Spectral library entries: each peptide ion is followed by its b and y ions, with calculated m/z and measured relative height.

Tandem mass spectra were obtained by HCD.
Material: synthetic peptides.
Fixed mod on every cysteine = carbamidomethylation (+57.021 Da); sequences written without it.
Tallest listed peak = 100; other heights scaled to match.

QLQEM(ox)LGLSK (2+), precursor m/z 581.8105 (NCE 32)
234.145 = 100 "y(2)",
404.250 = 94 "y(4)",
793.412 = 75 "y(7)",
921.471 = 60 "y(8)",
517.334 = 58 "y(5)",
664.370 = 45 "y(6)",
147.113 = 38 "y(1)",
242.150 = 38 "b(2)",
347.229 = 24 "y(3)",
370.208 = 9 "b(3)",
461.239 = 8 "y(8)(2+)",
1034.555 = 8 "y(9)",
499.251 = 5 "b(4)",
332.689 = 3 "y(6)(2+)",
517.781 = 3 "y(9)(2+)",
1016.508 = 2 "b(9)"

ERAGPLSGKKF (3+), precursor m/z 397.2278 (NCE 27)
414.210 = 100 "b(4)",
566.330 = 64 "y(5)",
256.135 = 47 "b(5)(2+)",
624.346 = 18 "b(6)",
294.181 = 17 "y(2)",
479.298 = 15 "y(4)",
283.668 = 13 "y(5)(2+)",
512.799 = 10 "b(10)(2+)",
679.414 = 10 "y(6)",
166.086 = 5 "y(1)",
312.677 = 4 "b(6)(2+)",
422.276 = 4 "y(3)",
388.737 = 3 "y(7)(2+)",
511.262 = 3 "b(5)",
207.608 = 2 "b(4)(2+)",
240.152 = 2 "y(4)(2+)",
356.193 = 2 "b(7)(2+)",
452.766 = 2 "y(9)(2+)",
711.378 = 2 "b(7)",
768.400 = 2 "b(8)",
896.495 = 2 "b(9)",
286.151 = 1 "b(2)"

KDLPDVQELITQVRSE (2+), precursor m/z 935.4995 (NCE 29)
357.213 = 100 "b(3)",
719.368 = 64 "y(6)",
757.396 = 45 "y(13)(2+)",
1202.638 = 45 "y(10)",
569.293 = 36 "b(5)",
813.938 = 36 "y(14)(2+)",
832.452 = 36 "y(7)",
945.536 = 36 "y(8)",
1074.579 = 36 "y(9)",
1513.786 = 36 "y(13)",
244.129 = 27 "b(2)",
391.194 = 27 "y(3)",
668.361 = 27 "b(6)",
1301.706 = 27 "y(11)",
490.262 = 18 "y(4)",
618.321 = 18 "y(5)",
796.420 = 18 "b(7)",
818.457 = 18 "b(14)(2+)",
1038.547 = 18 "b(9)",
1151.631 = 18 "b(10)",
925.463 = 9 "b(8)"